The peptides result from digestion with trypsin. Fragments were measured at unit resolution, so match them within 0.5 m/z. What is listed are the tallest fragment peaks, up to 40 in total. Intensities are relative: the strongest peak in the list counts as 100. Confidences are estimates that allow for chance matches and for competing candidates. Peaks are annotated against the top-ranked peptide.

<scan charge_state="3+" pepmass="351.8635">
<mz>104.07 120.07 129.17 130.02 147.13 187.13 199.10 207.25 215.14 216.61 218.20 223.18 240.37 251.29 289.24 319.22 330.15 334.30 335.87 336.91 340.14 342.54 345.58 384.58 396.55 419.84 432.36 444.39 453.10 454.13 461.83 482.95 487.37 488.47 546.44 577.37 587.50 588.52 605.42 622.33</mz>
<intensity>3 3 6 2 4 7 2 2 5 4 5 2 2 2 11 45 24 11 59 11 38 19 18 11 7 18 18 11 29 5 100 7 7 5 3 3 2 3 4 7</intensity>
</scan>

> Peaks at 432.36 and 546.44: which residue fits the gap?
Spacing 114.08 -> asparagine (N), residue mass 114.04.

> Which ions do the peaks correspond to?
  147.13 y1 +K
  218.20 y2 +A
  319.22 y3 +T
  432.36 y4 +L
  216.61 y4(2+)
  546.44 y5 +N
  461.83 y8(2+) +KFT
  622.33 b5
  129.17 y1-18
  120.07 Imm-F

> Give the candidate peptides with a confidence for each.
MKFTNLTAK (99%)

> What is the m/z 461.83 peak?
m/z 461.83 is labelled y8(2+), which refers to the last 8 residues (KFTNLTAK), charge 2+.